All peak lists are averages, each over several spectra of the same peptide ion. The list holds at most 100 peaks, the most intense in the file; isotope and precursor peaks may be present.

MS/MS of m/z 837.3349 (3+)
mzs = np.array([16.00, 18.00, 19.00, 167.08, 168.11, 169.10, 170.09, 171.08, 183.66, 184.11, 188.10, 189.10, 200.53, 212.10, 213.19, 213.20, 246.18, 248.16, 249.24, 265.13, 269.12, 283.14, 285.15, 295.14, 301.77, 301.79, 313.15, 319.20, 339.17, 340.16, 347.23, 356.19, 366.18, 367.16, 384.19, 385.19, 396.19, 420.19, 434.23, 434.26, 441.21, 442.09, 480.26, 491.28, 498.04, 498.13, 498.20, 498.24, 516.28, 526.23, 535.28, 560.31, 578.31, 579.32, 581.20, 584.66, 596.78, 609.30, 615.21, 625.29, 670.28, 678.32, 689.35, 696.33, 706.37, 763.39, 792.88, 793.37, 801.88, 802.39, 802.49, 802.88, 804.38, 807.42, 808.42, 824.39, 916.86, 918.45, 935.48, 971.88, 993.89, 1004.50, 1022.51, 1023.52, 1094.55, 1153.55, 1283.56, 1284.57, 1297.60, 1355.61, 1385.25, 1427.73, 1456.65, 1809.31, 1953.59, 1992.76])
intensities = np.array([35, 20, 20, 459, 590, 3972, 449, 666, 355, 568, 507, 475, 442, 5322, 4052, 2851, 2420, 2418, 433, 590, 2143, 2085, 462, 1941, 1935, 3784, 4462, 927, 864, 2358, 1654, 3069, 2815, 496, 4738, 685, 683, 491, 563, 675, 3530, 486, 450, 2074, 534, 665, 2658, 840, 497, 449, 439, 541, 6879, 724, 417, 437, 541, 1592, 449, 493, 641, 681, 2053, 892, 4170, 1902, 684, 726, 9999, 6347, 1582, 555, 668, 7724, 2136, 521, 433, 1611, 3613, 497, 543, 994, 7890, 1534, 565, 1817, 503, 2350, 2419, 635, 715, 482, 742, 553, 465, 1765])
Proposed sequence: APNTPAS(+79.97)GANGDGS(+79.97)MSQTQSGSTVK
Confidence in the match: 0.75
Lower-ranked matches: APNT(+79.97)PAS(+79.97)GANGDGSMSQTQSGSTVK (0.20)
Fragment ions for the first candidate: y(2) (246.18), y(3) (347.23), y(4) (434.26), y(5) (491.28), y(6) (578.31), y(7) (706.37), y(8) (807.42), y(9) (935.48), y(10) (1022.51), y(11) (1153.55), b(2) (169.10), b(3) (283.14), b(4) (384.19), y(6)-H2O (560.31), y(7)-NH3 (689.35), y(9)-NH3 (918.45), y(10)-H2O (1004.50), b(3)-H2O (265.13), b(4)-H2O (366.18), b(4)-NH3 (367.16), b(8)-H3PO4 (678.32), a(4) (356.19), int(PN-CO) (184.11), int(PN) (212.10), int(PNT-H2O) (295.14), int(PNT) (313.15), b(4) 13C (385.19), y(6) 13C (579.32), y(8) 13C (808.42), y(10) 13C (1023.52)

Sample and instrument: This sample is of Escherichia coli origin. The experiment used HCD for fragmentation.